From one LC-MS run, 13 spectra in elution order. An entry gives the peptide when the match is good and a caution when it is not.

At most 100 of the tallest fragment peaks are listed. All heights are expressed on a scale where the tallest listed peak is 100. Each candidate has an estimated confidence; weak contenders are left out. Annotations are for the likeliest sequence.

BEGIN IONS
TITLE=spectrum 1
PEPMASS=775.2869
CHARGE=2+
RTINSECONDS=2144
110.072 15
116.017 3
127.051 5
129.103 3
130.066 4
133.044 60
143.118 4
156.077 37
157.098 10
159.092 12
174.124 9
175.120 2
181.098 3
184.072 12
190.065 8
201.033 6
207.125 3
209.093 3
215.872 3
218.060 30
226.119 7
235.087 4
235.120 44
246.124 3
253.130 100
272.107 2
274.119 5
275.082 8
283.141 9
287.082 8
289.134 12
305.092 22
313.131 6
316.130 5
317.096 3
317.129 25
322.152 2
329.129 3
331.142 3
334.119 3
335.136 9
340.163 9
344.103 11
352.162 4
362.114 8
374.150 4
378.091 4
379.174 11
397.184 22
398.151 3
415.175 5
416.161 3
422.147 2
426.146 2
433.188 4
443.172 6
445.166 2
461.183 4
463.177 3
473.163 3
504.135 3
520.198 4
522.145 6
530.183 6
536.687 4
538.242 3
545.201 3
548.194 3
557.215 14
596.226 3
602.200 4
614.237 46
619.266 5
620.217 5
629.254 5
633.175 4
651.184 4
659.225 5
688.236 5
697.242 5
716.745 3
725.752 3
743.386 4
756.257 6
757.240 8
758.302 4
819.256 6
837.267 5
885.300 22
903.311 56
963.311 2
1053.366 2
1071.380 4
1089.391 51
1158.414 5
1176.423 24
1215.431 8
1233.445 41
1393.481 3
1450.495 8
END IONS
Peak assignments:
y1 +H 156.077
y2 +P 253.130
y3 +S 340.163
y4 +G 397.184
y5 +C(cam) 557.215
y6 +G 614.237
y8 +EC(cam) 903.311
y9 +W 1089.391
y9(2+) 545.201
y10 +S 1176.423
y11 +G 1233.445
y12 +C(cam) 1393.481
y12(2+) 697.242
y13 +G 1450.495
y13(2+) 725.752
b2 +VG 157.098
b3 +C(cam) 317.129
b4 +G 374.150
b5 +S 461.183
y2-H2O 235.120
y3-H2O 322.152
y4-H2O 379.174
y6-H2O 596.226
y7-H2O 756.257
y8-H2O 885.300
y9-H2O 1071.380
y10-H2O 1158.414
y11-H2O 1215.431
y12-H2O(2+) 688.236
y13-H2O(2+) 716.745
b5-H2O 443.172
b6-H2O 629.254
b7-H2O 758.302
a2 129.103
a3 289.134
a5 433.188
GC(cam)-CO internal 190.065
GC(cam) internal 218.060
SW-CO internal 246.124
SW internal 274.119
GC(cam)G internal 275.082
C(cam)GS-H2O internal 287.082
C(cam)GS internal 305.092
GSW-H2O internal 313.131
WE internal 316.130
GSW internal 331.142
GC(cam)GS internal 362.114
C(cam)GC(cam) internal 378.091
imm. H 110.072
imm. C(cam) 133.044
imm. W 159.092
ID: VGC(cam)GSWEC(cam)GC(cam)GSPH (99%)
Monoisotopic mass: 1548.5544 Da
Precursor mass error: +3.1 ppm

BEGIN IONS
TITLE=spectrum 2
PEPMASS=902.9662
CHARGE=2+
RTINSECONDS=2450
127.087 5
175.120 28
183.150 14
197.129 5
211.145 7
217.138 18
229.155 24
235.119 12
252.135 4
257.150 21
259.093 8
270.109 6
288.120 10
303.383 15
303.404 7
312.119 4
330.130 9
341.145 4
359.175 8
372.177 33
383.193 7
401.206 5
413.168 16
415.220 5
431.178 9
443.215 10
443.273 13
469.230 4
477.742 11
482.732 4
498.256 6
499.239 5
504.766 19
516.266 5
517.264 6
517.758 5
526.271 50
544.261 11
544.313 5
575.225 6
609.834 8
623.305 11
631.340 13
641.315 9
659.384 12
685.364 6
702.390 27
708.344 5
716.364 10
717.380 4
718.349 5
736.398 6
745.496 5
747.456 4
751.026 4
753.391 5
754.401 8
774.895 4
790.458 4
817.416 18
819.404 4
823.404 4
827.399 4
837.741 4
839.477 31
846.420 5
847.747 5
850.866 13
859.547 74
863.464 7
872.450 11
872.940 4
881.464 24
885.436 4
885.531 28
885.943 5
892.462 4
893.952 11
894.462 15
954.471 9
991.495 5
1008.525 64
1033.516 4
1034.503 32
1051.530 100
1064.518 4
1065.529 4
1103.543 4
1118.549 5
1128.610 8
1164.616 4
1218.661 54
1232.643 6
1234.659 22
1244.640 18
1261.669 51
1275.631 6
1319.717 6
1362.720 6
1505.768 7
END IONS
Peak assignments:
y1 +R 175.120
y6 659.384
y9 +PHD 1008.525
y9(2+) 504.766
y11 +PI 1218.661
y11(2+) 609.834
y12 +T 1319.717
y14 +DA 1505.768
y14(2+) 753.391
y15(2+) +E(cam) 846.420
b8 894.462
b9(2+) +H 516.266
y9-NH3 991.495
p-H2O(2+) 893.952
ID: IE(cam)DATPIPHDGTTPKR (65%) or (cam)-IEDATPIPHDGTTPKR (5%)

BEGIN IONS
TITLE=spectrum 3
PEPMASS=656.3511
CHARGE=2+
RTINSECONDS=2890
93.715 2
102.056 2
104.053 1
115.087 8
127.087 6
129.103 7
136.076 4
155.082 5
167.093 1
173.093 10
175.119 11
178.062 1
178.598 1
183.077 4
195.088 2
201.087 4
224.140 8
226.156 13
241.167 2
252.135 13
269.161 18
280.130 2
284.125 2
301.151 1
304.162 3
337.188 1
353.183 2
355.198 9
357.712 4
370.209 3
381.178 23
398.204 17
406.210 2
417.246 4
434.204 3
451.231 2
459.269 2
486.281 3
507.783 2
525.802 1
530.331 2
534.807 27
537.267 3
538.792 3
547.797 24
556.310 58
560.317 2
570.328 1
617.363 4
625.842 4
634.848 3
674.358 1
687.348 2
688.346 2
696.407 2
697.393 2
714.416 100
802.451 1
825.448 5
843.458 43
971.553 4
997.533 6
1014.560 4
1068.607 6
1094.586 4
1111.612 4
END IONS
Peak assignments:
y1 +R 175.119
y2 +E 304.162
y3 +L 417.246
y4 +L 530.331
y5 +S 617.363
y6 +P 714.416
y6(2+) 357.712
y7 +E 843.458
y8 +K(carb) 1014.560
y8(2+) 507.783
y9 +P 1111.612
y9(2+) 556.310
b2 +EA 201.087
y6-H2O 696.407
y6-NH3 697.393
y7-H2O 825.448
y8-NH3 997.533
y9-NH3 1094.586
y9-NH3(2+) 547.797
b2-H2O 183.077
b3-H2O 280.130
b4-H2O 451.231
a1 102.056
a2 173.093
PK(carb)-CO internal 241.167
PK(carb) internal 269.161
K(carb)E internal 301.151
PK(carb)E internal 398.204
ID: EAPK(carb)EPSLLER (90%)
Monoisotopic mass: 1310.6830 Da
Precursor mass error: +3.5 ppm

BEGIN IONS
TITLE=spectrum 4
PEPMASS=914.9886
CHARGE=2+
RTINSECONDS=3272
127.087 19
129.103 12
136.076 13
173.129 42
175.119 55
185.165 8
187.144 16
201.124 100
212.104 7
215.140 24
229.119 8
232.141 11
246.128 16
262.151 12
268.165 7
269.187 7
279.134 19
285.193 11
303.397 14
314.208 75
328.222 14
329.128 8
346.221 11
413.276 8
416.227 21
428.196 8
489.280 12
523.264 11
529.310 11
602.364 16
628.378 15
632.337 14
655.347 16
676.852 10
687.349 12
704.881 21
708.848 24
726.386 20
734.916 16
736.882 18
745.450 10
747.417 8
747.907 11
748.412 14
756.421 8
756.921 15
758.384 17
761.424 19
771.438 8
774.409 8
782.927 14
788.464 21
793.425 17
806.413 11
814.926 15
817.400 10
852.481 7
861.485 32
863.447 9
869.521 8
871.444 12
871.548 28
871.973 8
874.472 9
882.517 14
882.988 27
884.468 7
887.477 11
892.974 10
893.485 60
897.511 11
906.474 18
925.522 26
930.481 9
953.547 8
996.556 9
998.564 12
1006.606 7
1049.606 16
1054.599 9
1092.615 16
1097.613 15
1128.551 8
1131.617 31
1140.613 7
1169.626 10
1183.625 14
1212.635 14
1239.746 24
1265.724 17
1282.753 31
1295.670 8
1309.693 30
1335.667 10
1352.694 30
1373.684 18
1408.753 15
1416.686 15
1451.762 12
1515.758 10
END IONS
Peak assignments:
y1 +R 175.119
y3 +E(cam)K 489.280
y4 +L 602.364
y6 +SV 788.464
y7 +H 925.522
y8 +A 996.556
y9 +T 1097.613
y10 +D 1212.635
y12 +GM(ox) 1416.686
y12(2+) 708.848
y13 +V 1515.758
y13(2+) 758.384
y14(2+) +I 814.926
b2 +TV 201.124
b3 +I 314.208
b4 +V 413.276
y6-NH3 771.438
y11-CH4SO 1295.670
y12-CH4SO 1352.694
y12-CH4SO(2+) 676.852
y13-CH4SO 1451.762
y13-CH4SO(2+) 726.386
y14-CH4SO(2+) 782.927
y14-NH3(2+) 806.413
a2 173.129
p-CH4SO(2+) 882.988
p-NH3(2+) 906.474
ID: TVIVGM(ox)DTAHSVLE(cam)KR (40%) or TVIVGM(ox)DTAHSVLEK(cam)R (35%)

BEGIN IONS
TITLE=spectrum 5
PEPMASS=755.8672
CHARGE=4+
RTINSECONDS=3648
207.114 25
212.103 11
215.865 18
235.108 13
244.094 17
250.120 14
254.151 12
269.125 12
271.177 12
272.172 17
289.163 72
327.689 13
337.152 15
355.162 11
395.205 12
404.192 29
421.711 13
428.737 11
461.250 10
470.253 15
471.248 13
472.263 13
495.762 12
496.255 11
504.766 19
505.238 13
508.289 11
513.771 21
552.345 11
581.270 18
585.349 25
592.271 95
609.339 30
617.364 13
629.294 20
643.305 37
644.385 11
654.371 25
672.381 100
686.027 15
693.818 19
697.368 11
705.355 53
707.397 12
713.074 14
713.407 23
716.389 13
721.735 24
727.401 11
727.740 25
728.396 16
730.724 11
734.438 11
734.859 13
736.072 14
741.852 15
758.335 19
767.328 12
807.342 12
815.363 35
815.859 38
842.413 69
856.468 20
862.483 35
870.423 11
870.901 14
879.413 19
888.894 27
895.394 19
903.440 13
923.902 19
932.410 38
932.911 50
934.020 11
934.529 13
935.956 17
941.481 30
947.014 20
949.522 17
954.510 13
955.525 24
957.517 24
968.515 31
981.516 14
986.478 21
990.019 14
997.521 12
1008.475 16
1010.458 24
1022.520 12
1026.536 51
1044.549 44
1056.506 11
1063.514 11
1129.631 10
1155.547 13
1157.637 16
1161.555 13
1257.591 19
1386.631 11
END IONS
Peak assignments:
y3 +GGR 289.163
y4 +D 404.192
y5 +T 505.238
y6 +S 592.271
y7 +I 705.355
y8 +H 842.413
y8(2+) 421.711
y9 +V 941.481
y9(2+) 471.248
y10 +D 1056.506
y12 +SN 1257.591
y12(2+) 629.294
y13 +E 1386.631
y13(2+) 693.818
y14(2+) +E 758.335
y15(2+) +N 815.363
y16(2+) +F 888.894
y17(2+) +S 932.410
b4 472.263
b5 +L 585.349
b6 +S 672.381
b8 +PS 856.468
b8(2+) 428.737
b9 +T 957.517
b10 +S 1044.549
b11 +I 1157.637
y17-NH3(2+) 923.902
b6-H2O 654.371
b6-H2O(2+) 327.689
b9-H2O(2+) 470.253
b10-H2O 1026.536
b10-H2O(2+) 513.771
a6 644.385
a11 1129.631
SF-CO internal 207.114
SF internal 235.108
NE internal 244.094
y15(2+) M+1 815.859
y17(2+) M+1 932.911
ID: RSGK(carb)LSPSTSISFNEESNDVHISTDGGR (90%)
Monoisotopic mass: 3019.4231 Da
Precursor mass error: +5.5 ppm

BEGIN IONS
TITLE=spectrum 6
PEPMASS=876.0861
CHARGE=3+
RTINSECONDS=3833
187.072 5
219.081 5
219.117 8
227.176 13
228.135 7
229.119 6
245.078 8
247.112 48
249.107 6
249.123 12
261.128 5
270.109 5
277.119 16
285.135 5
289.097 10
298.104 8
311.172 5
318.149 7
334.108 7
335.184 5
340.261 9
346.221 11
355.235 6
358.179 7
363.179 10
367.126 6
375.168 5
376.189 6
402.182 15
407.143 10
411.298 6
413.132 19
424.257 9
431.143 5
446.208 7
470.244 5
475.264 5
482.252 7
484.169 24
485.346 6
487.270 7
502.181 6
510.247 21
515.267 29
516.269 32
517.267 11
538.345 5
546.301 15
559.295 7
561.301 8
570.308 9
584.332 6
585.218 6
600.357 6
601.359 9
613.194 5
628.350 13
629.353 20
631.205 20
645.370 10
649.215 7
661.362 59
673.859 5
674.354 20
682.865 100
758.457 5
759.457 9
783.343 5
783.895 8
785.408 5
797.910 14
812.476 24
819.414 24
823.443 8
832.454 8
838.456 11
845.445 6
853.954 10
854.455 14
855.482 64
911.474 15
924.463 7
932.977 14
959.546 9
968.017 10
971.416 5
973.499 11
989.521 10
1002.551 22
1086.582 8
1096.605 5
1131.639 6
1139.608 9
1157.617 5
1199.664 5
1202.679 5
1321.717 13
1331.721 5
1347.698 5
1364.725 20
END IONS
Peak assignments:
y2 +K(carb)R 346.221
y7 855.482
y8 +F 1002.551
y9 +H 1139.608
y9(2+) 570.308
y12 +PGA 1364.725
y12(2+) 682.865
y14(2+) +SD 783.895
y15(2+) +A 819.414
y17(2+) +NI 932.977
y18(2+) +L 989.521
b2 +ED 245.078
b4 +AD 431.143
b5 +A 502.181
b6 +M(ox) 649.215
y7-NH3 838.456
y12-NH3 1347.698
y12-NH3(2+) 674.354
y17-NH3(2+) 924.463
b3-H2O 298.104
b4-H2O 413.132
b5-H2O 484.169
b6-CH4SO 585.218
b6-H2O 631.205
b9-H2O 971.416
DPG internal 270.109
DAM(ox) internal 334.108
PGAH internal 363.179
M(ox)LN internal 375.168
AM(ox)LN internal 446.208
HFPQ internal 510.247
ID: EDADAM(ox)LNIASDPGAHFPQNAVK(carb)R (90%)
Monoisotopic mass: 2625.2242 Da
Precursor mass error: +4.7 ppm

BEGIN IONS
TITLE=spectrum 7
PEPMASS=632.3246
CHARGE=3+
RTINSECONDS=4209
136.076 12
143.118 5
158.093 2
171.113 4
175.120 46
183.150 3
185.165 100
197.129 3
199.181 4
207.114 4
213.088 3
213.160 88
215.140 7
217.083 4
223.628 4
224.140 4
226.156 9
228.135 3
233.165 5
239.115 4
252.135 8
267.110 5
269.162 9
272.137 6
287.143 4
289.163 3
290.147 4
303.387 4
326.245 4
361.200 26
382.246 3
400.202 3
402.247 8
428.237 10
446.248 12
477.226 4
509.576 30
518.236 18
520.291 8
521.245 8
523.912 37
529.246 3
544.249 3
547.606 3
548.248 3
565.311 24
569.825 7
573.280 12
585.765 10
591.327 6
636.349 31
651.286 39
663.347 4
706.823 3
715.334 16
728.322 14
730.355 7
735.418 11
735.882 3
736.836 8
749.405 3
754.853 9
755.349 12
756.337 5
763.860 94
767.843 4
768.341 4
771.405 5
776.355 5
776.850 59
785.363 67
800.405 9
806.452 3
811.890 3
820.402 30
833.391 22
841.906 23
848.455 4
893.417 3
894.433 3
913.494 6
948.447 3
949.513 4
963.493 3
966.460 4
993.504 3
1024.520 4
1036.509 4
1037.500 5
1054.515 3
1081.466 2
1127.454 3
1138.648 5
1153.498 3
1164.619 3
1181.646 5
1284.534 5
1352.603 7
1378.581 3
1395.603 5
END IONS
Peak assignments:
y1 +R 175.120
y2 +D 290.147
y3 +R 446.248
y3(2+) 223.628
y8(2+) 521.245
y9(2+) +E 585.765
y10(2+) +M 651.286
y11(2+) +K(carb) 736.836
y12(2+) +P 785.363
y12(3+) 523.912
y13(2+) +I 841.906
b2 +VI 213.160
b3 +I 326.245
y1-NH3 158.093
y2-H2O 272.137
y3-H2O 428.237
y4-NH3 544.249
y6-NH3 730.355
y7-NH3 893.417
y9-NH3 1153.498
y10-NH3 1284.534
y11-NH3(2+) 728.322
y12-H2O(2+) 776.355
y12-NH3(2+) 776.850
y13-NH3(2+) 833.391
a2 185.165
PK(carb) internal 269.162
IPK(carb) internal 382.246
PK(carb)M internal 400.202
PK(carb)ME internal 529.246
imm. Y 136.076
ID: VIIPK(carb)MEMYSVDRDR (90%)
Monoisotopic mass: 1893.9441 Da
Precursor mass error: +4.2 ppm

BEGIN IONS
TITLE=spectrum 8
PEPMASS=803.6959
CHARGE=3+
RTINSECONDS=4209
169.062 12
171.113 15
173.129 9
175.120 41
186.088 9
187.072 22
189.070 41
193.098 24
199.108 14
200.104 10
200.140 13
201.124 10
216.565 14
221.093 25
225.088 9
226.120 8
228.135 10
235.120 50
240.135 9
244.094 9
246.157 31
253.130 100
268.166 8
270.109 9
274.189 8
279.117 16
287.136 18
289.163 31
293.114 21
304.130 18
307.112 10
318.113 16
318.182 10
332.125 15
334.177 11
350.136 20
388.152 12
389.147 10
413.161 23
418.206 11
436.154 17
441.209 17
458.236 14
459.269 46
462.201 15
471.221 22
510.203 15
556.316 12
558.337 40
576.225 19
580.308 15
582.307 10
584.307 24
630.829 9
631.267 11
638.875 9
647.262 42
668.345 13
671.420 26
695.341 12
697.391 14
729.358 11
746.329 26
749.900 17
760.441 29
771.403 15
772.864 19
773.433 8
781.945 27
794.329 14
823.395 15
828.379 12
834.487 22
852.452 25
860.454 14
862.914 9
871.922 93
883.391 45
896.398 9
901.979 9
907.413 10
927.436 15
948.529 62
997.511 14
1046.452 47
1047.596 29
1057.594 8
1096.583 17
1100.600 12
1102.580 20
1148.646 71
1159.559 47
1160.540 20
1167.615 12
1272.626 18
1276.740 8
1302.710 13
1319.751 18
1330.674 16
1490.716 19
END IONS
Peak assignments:
y2 +PH 253.130
y3 +C(cam) 413.161
y4 +Y 576.225
y5 +A 647.262
y6 +V 746.329
y7 +H 883.391
y8 +Y 1046.452
y10 +II 1272.626
y12(2+) +GQ 729.358
y14(2+) +TS 823.395
y15(2+) +P 871.922
b2 +GM 189.070
b3 +E 318.113
y2-H2O 235.120
y15-H2O(2+) 862.914
y16-H2O(2+) 927.436
EGY-H2O internal 332.125
VAY internal 334.177
EGY internal 350.136
PTSGQ internal 471.221
PTSGQI internal 584.307
ID: GMEGYEPTSGQIIYHVAYC(cam)PH (99%)
Monoisotopic mass: 2408.0566 Da
Precursor mass error: +3.9 ppm

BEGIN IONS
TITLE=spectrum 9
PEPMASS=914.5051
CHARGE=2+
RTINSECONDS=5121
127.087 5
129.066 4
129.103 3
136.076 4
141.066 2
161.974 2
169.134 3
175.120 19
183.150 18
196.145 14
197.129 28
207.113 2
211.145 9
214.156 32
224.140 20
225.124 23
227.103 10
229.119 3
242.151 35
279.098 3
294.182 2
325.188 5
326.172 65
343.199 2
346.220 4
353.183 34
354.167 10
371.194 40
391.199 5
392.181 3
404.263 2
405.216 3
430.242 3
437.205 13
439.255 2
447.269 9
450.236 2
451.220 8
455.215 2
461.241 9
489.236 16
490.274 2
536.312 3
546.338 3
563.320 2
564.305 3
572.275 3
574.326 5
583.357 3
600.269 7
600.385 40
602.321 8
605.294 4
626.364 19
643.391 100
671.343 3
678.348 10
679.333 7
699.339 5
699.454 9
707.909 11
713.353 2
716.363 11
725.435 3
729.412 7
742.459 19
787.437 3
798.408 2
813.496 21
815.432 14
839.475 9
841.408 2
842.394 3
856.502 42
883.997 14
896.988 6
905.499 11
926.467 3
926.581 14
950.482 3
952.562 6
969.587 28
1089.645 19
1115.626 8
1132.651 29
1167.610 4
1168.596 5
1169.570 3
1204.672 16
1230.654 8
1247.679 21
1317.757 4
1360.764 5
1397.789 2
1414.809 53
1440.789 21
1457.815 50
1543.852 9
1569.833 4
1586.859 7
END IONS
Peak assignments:
y1 +R 175.120
y2 +K(carb) 346.220
y3 +T 447.269
y4 +V 546.338
y5 +P 643.391
y6 +V 742.459
y7 +N 856.502
y8 +L 969.587
y9 +Y 1132.651
y10 +D 1247.679
y11 +L 1360.764
y12 +P 1457.815
y12(2+) 729.412
y13 +E 1586.859
b2 +QL 242.151
b3 +E 371.194
y3-NH3 430.242
y5-NH3 626.364
y6-NH3 725.435
y7-NH3 839.475
y8-NH3 952.562
y9-NH3 1115.626
y10-NH3 1230.654
y12-NH3 1440.789
y13-NH3 1569.833
b2-H2O 224.140
b2-NH3 225.124
b3-H2O 353.183
b3-NH3 354.167
b4-H2O 450.236
b4-NH3 451.220
b5-H2O 563.320
b5-NH3 564.305
b6-H2O 678.348
b6-NH3 679.333
b7-H2O 841.408
b7-NH3 842.394
b10-H2O 1167.610
b10-NH3 1168.596
a2 214.156
a3 343.199
p-H2O(2+) 905.499
VP-CO internal 169.134
PL-CO internal 183.150
VP internal 197.129
PL internal 211.145
EP internal 227.103
LD internal 229.119
DY internal 279.098
PLD internal 326.172
YLN internal 391.199
LDY internal 392.181
EPLD internal 455.215
PLDY internal 489.236
PLDYL internal 602.321
PLDYLN internal 716.363
imm. Y 136.076
ID: QLEPLDYLNVPVTK(carb)R (90%)
Monoisotopic mass: 1826.9890 Da
Precursor mass error: +3.6 ppm

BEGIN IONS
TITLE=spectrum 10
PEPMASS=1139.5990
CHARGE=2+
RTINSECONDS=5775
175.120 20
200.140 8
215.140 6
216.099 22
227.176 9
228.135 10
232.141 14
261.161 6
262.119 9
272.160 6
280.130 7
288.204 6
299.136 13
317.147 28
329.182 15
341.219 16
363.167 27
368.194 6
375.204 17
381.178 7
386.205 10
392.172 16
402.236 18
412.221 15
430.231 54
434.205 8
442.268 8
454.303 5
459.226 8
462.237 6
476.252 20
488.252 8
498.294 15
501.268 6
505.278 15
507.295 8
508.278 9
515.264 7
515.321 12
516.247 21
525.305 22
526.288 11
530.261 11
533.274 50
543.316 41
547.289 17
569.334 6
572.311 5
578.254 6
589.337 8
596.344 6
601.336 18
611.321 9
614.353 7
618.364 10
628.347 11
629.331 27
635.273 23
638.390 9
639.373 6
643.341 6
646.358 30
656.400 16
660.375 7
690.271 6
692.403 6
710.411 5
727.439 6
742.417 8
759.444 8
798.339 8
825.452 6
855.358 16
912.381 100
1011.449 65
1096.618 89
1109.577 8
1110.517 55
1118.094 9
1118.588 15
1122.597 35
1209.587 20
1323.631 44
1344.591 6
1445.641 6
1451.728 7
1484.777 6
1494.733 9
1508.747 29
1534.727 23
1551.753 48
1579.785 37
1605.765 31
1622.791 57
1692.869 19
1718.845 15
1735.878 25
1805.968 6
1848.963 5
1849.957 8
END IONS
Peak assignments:
y1 +R 175.120
y2 +G 232.141
y3 +C(cam) 392.172
y4 +W 578.254
y5 +G 635.273
y6 +Y 798.339
y7 +G 855.358
y8 +G 912.381
y9 +V 1011.449
y10 +V 1110.517
y11 +V 1209.587
y12 +N 1323.631
y13 +K(carb) 1494.733
y14 +G 1551.753
y15 +A 1622.791
y16 +I 1735.878
y17 +L 1848.963
b3 +TTN 317.147
b4 +L 430.231
b5 +L 543.316
b6 +I 656.400
b7 +A 727.439
y14-NH3 1534.727
y15-NH3 1605.765
y16-NH3 1718.845
b3-H2O 299.136
b4-H2O 412.221
b5-H2O 525.305
b5-NH3 526.288
b6-H2O 638.390
b6-NH3 639.373
b7-NH3 710.411
a4 402.236
a5 515.321
NL-CO internal 200.140
TN internal 216.099
LL internal 227.176
NL internal 228.135
TNL internal 329.182
NLL internal 341.219
TNLL internal 442.268
NLLI internal 454.303
y17 M+1 1849.957
ID: TTNLLIAGK(carb)NVVVGGYGWC(cam)GR (90%)
Monoisotopic mass: 2277.1688 Da
Precursor mass error: +6.4 ppm

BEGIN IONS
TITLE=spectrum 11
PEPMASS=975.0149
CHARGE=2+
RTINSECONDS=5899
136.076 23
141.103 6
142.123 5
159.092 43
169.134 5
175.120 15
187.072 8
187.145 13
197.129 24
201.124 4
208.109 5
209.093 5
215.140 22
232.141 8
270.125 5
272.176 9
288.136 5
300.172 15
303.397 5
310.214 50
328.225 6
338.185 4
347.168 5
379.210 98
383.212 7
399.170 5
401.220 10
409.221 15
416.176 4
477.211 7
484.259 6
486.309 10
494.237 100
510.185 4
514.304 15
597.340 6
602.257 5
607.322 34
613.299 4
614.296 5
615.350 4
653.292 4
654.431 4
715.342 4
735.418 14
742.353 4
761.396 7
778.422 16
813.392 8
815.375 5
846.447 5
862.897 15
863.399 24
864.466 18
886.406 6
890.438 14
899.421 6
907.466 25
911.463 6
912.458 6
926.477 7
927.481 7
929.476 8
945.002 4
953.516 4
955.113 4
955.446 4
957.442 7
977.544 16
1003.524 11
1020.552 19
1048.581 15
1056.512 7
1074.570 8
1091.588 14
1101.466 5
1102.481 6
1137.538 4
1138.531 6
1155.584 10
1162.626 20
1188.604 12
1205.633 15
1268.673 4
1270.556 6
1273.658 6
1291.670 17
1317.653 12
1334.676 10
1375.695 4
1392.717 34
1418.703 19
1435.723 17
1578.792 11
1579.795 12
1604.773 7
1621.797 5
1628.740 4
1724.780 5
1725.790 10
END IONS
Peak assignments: -
ID: no confident match

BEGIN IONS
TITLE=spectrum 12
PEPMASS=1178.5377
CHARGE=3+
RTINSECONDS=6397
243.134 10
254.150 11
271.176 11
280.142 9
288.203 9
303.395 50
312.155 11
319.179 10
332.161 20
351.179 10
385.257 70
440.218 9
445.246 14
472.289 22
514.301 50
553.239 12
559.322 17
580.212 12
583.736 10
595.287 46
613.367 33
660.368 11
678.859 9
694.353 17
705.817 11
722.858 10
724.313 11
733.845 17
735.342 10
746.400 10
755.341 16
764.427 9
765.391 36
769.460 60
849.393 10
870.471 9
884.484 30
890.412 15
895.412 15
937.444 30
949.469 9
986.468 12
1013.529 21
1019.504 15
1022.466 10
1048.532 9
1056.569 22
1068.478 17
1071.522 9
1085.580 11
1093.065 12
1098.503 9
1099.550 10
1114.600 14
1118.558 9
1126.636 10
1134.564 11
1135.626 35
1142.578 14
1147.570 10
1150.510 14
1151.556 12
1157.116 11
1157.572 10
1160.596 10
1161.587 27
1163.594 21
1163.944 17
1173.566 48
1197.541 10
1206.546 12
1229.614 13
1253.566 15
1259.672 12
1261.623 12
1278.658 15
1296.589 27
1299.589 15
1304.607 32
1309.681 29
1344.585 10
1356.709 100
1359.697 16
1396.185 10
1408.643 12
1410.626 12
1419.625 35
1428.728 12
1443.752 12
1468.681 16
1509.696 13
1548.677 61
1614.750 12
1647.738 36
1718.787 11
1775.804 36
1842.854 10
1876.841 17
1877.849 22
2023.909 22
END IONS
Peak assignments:
y2 +LR 288.203
y3 +P 385.257
y4 +E 514.301
y5 +V 613.367
y7 +GV 769.460
y8 +N(deam) 884.484
y21(2+) 1197.541
y28(2+) 1548.677
b3 +AAH 280.142
b4 +A 351.179
b6 +SN(deam) 553.239
b8 +GN 724.313
b13 1253.566
b15(2+) +NV 733.845
y2-NH3 271.176
b17-NH3(2+) 849.393
ID: AAHASN(deam)GNKC(cam)AGLNVFTGEVEDMC(cam)DN(deam)GVVEPLR (85%)
Monoisotopic mass: 3532.5657 Da
Precursor mass error: +7.2 ppm

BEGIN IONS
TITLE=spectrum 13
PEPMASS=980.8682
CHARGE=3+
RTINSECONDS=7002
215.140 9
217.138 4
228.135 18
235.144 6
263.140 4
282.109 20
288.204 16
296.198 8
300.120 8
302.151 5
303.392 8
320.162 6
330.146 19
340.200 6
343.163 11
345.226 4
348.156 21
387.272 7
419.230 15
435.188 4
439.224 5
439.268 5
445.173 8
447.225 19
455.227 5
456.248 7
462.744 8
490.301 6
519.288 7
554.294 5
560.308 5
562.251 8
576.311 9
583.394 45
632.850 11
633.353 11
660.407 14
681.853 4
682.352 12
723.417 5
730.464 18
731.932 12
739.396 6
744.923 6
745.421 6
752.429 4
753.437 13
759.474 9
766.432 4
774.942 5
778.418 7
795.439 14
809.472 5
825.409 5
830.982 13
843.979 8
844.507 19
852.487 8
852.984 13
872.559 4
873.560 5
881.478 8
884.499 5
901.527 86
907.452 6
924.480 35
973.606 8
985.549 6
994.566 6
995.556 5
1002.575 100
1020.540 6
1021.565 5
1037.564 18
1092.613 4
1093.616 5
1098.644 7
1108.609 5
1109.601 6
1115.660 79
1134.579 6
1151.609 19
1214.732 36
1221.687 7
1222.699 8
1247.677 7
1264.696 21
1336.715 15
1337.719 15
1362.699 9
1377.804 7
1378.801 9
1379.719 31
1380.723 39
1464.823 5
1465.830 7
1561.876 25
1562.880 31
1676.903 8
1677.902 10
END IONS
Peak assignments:
y2 +IR 288.204
y3 +V 387.272
y5 +PV 583.394
y6 +F 730.464
y7 +N 844.507
y8 +G 901.527
y9 +T 1002.575
y10 +I 1115.660
y11 +V 1214.732
y12 +Y 1377.804
y13 +S 1464.823
y14 +P 1561.876
y15 +D 1676.903
b4 439.268
b5 +D 554.294
b6 +Q 682.352
b7 +L 795.439
b8 +E 924.480
b8(2+) 462.744
b9 +L 1037.564
b9(2+) 519.288
b10 +N 1151.609
b10(2+) 576.311
b11 +I 1264.696
b11(2+) 632.850
b12 +D 1379.719
b18(2+) 1020.540
y8-NH3 884.499
y9-NH3 985.549
b7-NH3 778.418
b8-NH3 907.452
b10-NH3 1134.579
b11-NH3 1247.677
b12-NH3 1362.699
b12-NH3(2+) 681.853
IT internal 215.140
LN internal 228.135
YV-CO internal 235.144
YV internal 263.140
DPS-H2O internal 282.109
PVV internal 296.198
DPS internal 300.120
PSY-H2O internal 330.146
NID internal 343.163
PSY internal 348.156
PSYV internal 447.225
LNID internal 456.248
PSYVI internal 560.308
b11(2+) M+1 633.353
y12 M+1 1378.801
b12 M+1 1380.723
y13 M+1 1465.830
y14 M+1 1562.880
y15 M+1 1677.902
ID: (carb)-VPAKDQLELNIDPSYVITGNFPVVIR (65%) or VPAK(carb)DQLELNIDPSYVITGNFPVVIR (15%)

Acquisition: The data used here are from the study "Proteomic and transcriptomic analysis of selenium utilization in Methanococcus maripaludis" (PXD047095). The sample was sourced from Methanococcus maripaludis. The sample: strain: JJ (DSM 2067); genome: CP026606; material: cells; medium: McSe medium. Proteins were subjected to digestion with trypsin. Spectra from Q Exactive, fragmentation method HCD.